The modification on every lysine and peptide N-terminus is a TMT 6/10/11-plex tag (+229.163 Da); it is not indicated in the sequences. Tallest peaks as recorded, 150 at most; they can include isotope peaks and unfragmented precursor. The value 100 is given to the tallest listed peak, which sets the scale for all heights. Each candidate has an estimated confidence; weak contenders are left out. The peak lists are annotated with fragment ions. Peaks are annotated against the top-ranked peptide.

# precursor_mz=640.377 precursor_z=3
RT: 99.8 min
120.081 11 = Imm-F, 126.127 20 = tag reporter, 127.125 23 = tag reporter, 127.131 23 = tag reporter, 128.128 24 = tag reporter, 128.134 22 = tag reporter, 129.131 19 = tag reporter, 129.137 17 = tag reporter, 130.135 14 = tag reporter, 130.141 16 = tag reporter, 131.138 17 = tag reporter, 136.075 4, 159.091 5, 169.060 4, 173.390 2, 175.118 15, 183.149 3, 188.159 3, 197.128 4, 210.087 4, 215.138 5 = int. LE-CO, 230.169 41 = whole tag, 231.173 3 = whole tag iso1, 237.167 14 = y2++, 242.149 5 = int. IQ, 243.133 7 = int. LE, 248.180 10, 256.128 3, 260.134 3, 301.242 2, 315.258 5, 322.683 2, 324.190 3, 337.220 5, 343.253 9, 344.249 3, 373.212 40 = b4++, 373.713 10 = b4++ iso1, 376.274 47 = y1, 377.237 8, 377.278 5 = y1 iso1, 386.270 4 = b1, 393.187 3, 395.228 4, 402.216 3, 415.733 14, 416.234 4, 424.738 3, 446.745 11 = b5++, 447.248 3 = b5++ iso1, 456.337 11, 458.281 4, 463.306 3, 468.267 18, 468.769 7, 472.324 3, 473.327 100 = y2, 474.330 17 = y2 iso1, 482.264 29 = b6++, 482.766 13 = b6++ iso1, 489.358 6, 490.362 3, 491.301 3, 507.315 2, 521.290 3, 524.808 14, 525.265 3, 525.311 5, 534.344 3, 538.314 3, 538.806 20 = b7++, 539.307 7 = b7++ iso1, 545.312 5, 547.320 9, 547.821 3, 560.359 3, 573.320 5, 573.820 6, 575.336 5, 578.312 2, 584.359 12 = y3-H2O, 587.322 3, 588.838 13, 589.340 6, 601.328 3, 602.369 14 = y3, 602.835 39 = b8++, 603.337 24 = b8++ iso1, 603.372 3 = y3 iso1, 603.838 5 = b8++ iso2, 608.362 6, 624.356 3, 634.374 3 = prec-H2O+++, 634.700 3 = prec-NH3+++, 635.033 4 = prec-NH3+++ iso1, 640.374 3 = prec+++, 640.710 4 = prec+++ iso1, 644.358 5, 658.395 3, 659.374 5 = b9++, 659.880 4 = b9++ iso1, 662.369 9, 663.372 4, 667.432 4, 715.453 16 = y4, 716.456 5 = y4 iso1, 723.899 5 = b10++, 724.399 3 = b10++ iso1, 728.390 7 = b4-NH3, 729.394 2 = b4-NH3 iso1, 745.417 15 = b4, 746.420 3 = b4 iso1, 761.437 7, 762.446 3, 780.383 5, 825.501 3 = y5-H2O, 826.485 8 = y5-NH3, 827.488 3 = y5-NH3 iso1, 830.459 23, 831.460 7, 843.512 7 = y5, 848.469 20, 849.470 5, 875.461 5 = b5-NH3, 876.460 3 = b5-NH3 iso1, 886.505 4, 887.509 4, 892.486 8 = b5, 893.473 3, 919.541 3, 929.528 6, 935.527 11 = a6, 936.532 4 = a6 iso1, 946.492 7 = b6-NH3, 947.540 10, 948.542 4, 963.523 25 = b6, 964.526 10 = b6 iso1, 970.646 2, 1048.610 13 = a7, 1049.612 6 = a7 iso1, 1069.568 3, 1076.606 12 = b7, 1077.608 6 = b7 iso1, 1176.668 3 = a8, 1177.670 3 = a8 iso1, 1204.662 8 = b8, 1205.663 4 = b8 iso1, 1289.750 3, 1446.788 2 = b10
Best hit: RPFDFAIQLEPK
Match confidence: 0.99
Alternative assignments: n/a
PTMs: only the fixed ones
Chemical formula: C85[13C]8H145N19[15N]2O22
Cleavages seen: 9 of 11
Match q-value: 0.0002
Protein match: Large ribosomal subunit protein mL44 (mRpL44, Q7K141)
Residues: 318-329
Taxon: Drosophila melanogaster
Residues the ladder does not order: P2-D4

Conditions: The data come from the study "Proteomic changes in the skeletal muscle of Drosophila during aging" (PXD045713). Species of origin: Drosophila melanogaster. Sample conditions: run type: fraction series; strain: w1118; material: thorax (skeletal muscle), male; mixed conditions: age 1 week and 8 weeks; fraction: 5. Proteolysis: trypsin. Fragmentation: HCD; instrument: Orbitrap Fusion.